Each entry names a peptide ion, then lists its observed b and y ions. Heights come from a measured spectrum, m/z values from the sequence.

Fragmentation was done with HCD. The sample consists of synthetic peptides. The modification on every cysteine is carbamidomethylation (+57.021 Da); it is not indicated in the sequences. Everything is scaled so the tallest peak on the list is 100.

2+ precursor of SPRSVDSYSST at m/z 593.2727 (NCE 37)
120.066 | 49.4 = y1; 185.092 | 1.2 = b2; 207.098 | 32.4 = y2; 264.150 | 0.9 = b5++; 294.130 | 2.8 = y3
321.664 | 4.7 = b6++; 341.193 | 6.8 = b3; 365.180 | 4.3 = b7++; 428.225 | 5.3 = b4; 446.712 | 1.6 = b8++
490.228 | 3.8 = b9++; 527.294 | 10.3 = b5; 642.321 | 100.0 = b6; 729.353 | 96.5 = b7; 845.352 | 1.3 = y8
892.416 | 45.0 = b8; 979.448 | 26.7 = b9; 1066.480 | 4.9 = b10

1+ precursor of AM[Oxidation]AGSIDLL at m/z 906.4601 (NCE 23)
219.080 | 6.8 = b2; 290.117 | 6.3 = b3; 347.138 | 12.9 = b4; 434.170 | 21.0 = b5; 547.254 | 39.6 = b6
617.350 | 7.4 = y6; 662.281 | 69.9 = b7; 688.388 | 30.8 = y7; 775.365 | 100.0 = b8

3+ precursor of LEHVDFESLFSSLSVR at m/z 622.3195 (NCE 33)
175.119 | 17.9 = y1; 240.134 | 1.9 = b4++; 243.134 | 3.5 = b2; 274.187 | 3.0 = y2; 361.219 | 15.7 = y3
380.193 | 11.5 = b3; 398.222 | 2.0 = y7++; 435.703 | 1.8 = b7++; 474.303 | 16.7 = y4; 479.261 | 7.4 = b4
561.336 | 54.4 = y5; 594.288 | 9.5 = b5; 609.295 | 1.5 = b10++; 648.367 | 100.0 = y6; 741.357 | 12.2 = b6
795.436 | 58.0 = y7; 870.399 | 13.3 = b7; 908.520 | 2.1 = y8; 957.431 | 28.7 = b8; 995.552 | 2.3 = y9
1070.515 | 16.6 = b9

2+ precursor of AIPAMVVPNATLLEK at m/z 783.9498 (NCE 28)
147.113 | 1.5 = y1; 185.128 | 3.3 = b2; 276.155 | 1.8 = y2; 282.181 | 2.4 = b3; 353.218 | 3.3 = b4
389.239 | 2.0 = y3; 443.256 | 0.9 = y8++; 484.259 | 4.9 = b5; 492.790 | 1.4 = y9++; 502.324 | 1.9 = y4
583.327 | 7.6 = b6; 603.371 | 1.8 = y5; 607.844 | 1.3 = y11++; 674.408 | 1.1 = y6; 682.396 | 3.4 = b7
691.889 | 66.0 = y13++; 748.431 | 0.9 = y14++; 788.451 | 1.7 = y7; 885.504 | 100.0 = y8; 984.572 | 37.5 = y9
1083.641 | 21.8 = y10; 1214.681 | 14.1 = y11; 1285.718 | 4.8 = y12; 1382.771 | 5.4 = y13

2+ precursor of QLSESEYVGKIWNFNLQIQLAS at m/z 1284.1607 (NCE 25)
106.050 | 4.9 = y1; 242.150 | 100.0 = b2; 290.171 | 16.4 = y3; 418.230 | 60.4 = y4; 458.225 | 17.5 = b4
531.314 | 26.8 = y5; 659.372 | 29.1 = y6; 674.299 | 15.7 = b6; 837.362 | 25.0 = b7; 898.436 | 22.9 = b15++
936.431 | 64.6 = b8; 954.978 | 56.2 = b16++; 1019.007 | 71.9 = b17++; 1075.549 | 72.4 = b18++; 1121.547 | 20.9 = b10
1139.579 | 34.6 = b19++; 1196.121 | 33.0 = b20++; 1234.631 | 64.8 = b11; 1420.711 | 43.6 = b12; 1534.754 | 17.3 = b13
1631.890 | 15.7 = y14

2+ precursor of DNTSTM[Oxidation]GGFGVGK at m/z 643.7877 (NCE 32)
147.113 | 13.0 = y1; 204.134 | 100.0 = y2; 230.077 | 95.8 = b2; 303.203 | 14.6 = y3; 331.125 | 29.2 = b3
360.224 | 39.7 = y4; 384.689 | 4.6 = y8++; 418.157 | 1.4 = b4; 435.213 | 13.2 = y9++; 478.729 | 2.8 = y10++
507.293 | 15.5 = y5; 529.253 | 3.8 = y11++; 564.314 | 15.1 = y6; 621.336 | 68.8 = y7; 768.371 | 36.2 = y8
869.419 | 41.1 = y9; 956.451 | 44.5 = y10; 1057.498 | 16.1 = y11

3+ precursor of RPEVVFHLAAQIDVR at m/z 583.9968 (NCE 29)
175.119 | 30.1 = y1; 274.187 | 83.9 = y2; 433.238 | 100.0 = b7++; 443.261 | 6.6 = y8++; 489.780 | 43.7 = b8++
502.298 | 7.9 = y4; 511.791 | 6.5 = y9++; 525.298 | 32.0 = b9++; 560.817 | 19.2 = b10++; 581.341 | 8.1 = b5
585.325 | 4.4 = y10++; 624.846 | 29.7 = b11++; 630.357 | 15.9 = y5; 681.388 | 8.0 = b12++; 701.394 | 32.4 = y6
728.409 | 47.4 = b6; 738.902 | 52.3 = b13++; 772.431 | 60.4 = y7; 797.441 | 10.7 = y14++; 865.468 | 11.9 = b7
885.515 | 22.5 = y8

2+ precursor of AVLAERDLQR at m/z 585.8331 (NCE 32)
171.113 | 60.9 = b2; 175.119 | 83.7 = y1; 284.197 | 27.1 = b3; 303.178 | 8.0 = y2; 344.198 | 38.9 = y5++
355.234 | 9.9 = b4; 416.262 | 100.0 = y3; 434.748 | 5.3 = b8++; 444.238 | 9.0 = y7++; 500.780 | 19.9 = y8++
531.289 | 15.6 = y4; 640.378 | 8.8 = b6; 755.405 | 95.2 = b7; 868.489 | 7.8 = b8; 996.547 | 48.1 = b9
1000.553 | 5.8 = y8

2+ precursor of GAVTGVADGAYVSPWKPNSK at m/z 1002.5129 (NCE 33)
228.134 | 13.2 = b3; 234.145 | 6.1 = y2; 329.182 | 16.7 = b4; 348.188 | 6.7 = y3; 386.203 | 25.7 = b5
445.241 | 100.0 = y4; 485.272 | 16.7 = b6; 556.309 | 10.0 = b7; 573.336 | 22.7 = y5; 671.336 | 6.5 = b8
759.415 | 5.5 = y6; 760.381 | 7.7 = y14++; 799.394 | 5.9 = b10; 838.426 | 7.8 = y16++; 856.468 | 58.3 = y7
888.949 | 10.3 = y17++; 938.484 | 3.3 = y18++; 943.500 | 48.1 = y8; 962.458 | 5.6 = b11; 1042.568 | 17.9 = y9
1205.631 | 24.6 = y10; 1276.668 | 6.9 = y11; 1333.690 | 26.5 = y12; 1448.717 | 28.0 = y13; 1519.754 | 38.1 = y14
1618.822 | 5.4 = y15; 1675.844 | 8.4 = y16; 1776.891 | 4.7 = y17

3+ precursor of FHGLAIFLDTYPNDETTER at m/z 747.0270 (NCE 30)
175.119 | 8.2 = y1; 285.135 | 4.8 = b2; 393.719 | 2.4 = b7++; 405.209 | 3.8 = y3; 450.261 | 4.0 = b8++
455.240 | 3.2 = b4; 481.215 | 48.6 = y8++; 506.257 | 5.9 = y4; 507.774 | 3.1 = b9++; 526.277 | 7.1 = b5
558.298 | 7.4 = b10++; 562.746 | 6.1 = y9++; 635.299 | 5.5 = y5; 639.361 | 22.2 = b6; 750.326 | 6.8 = y6
786.430 | 25.3 = b7; 864.369 | 9.4 = y7; 899.514 | 10.2 = b8; 961.422 | 100.0 = y8; 1014.541 | 8.2 = b9
1115.588 | 10.6 = b10; 1124.485 | 6.0 = y9; 1278.652 | 2.9 = b11; 1340.560 | 2.2 = y11

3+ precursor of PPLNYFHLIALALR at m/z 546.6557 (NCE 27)
175.119 | 4.9 = y1; 195.113 | 0.6 = b2; 288.203 | 2.5 = y2; 308.197 | 0.8 = b3; 328.726 | 0.6 = y6++
359.240 | 8.9 = y3; 385.268 | 0.8 = y7++; 422.240 | 2.7 = b4; 435.219 | 100.0 = b7++; 453.798 | 7.4 = y8++
472.324 | 21.7 = y4; 491.761 | 78.6 = b8++; 543.361 | 89.6 = y5; 548.303 | 29.7 = b9++; 583.821 | 21.3 = b10++
585.303 | 5.1 = b5; 640.364 | 4.3 = b11++; 656.445 | 84.7 = y6; 665.885 | 9.6 = y11++; 675.882 | 3.4 = b12++
722.427 | 11.5 = y12++; 732.372 | 26.3 = b6; 769.529 | 34.1 = y7; 770.954 | 58.1 = y13++; 869.430 | 34.7 = b7
906.588 | 5.0 = y8; 982.515 | 4.5 = b8; 1053.657 | 2.3 = y9; 1330.763 | 0.6 = y11

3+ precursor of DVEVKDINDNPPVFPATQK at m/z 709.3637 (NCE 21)
147.113 | 4.2 = y1; 215.103 | 10.5 = b2; 344.145 | 6.0 = b3; 443.214 | 3.8 = b4; 444.253 | 3.7 = y8++
492.779 | 100.0 = y9++; 514.748 | 2.6 = b9++; 544.309 | 10.2 = y5; 549.801 | 2.8 = y10++; 571.770 | 8.6 = b10++
620.296 | 7.6 = b11++; 664.336 | 2.6 = y12++; 718.357 | 2.3 = b13++; 790.446 | 5.2 = y7; 799.420 | 6.4 = b7
842.439 | 2.6 = y15++; 887.499 | 49.1 = y8; 913.463 | 3.9 = b8; 956.494 | 9.5 = y17++; 984.551 | 16.0 = y9
1028.490 | 10.9 = b9; 1142.532 | 29.4 = b10

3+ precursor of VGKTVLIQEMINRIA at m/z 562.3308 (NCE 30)
203.139 | 9.4 = y2; 285.192 | 8.5 = b3; 299.700 | 5.1 = b6++; 356.242 | 13.6 = b7++; 359.240 | 6.2 = y3
386.240 | 7.0 = b4; 420.271 | 19.7 = b8++; 473.283 | 79.7 = y4; 484.792 | 13.1 = b9++; 485.308 | 22.1 = b5
487.758 | 5.5 = y8++; 544.300 | 3.1 = y9++; 550.313 | 4.0 = b10++; 586.367 | 100.0 = y5; 598.392 | 98.5 = b6
711.476 | 46.2 = b7; 717.408 | 87.5 = y6; 741.927 | 7.6 = b13++; 793.458 | 4.6 = y14++; 839.535 | 10.6 = b8
846.450 | 93.8 = y7; 968.578 | 18.4 = b9; 974.509 | 26.8 = y8; 1099.618 | 5.8 = b10